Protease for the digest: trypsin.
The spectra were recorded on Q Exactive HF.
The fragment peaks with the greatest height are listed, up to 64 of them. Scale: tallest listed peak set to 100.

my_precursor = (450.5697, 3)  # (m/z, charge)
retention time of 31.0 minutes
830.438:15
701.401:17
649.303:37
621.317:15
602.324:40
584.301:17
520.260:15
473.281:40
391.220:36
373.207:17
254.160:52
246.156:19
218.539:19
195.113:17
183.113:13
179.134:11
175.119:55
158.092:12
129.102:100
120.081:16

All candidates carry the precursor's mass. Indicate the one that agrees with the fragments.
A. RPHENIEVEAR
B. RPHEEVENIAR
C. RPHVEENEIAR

B, peptide RPHEEVENIAR.

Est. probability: 99%
Fragment matches: y1-NH3 = 158.092, y1 = 175.119, y2 = 246.156, b2 = 254.160, b3-H2O = 373.207, b3 = 391.220, y4 = 473.281, b4 = 520.260, y5 = 602.324, b5 = 649.303, y7 = 830.438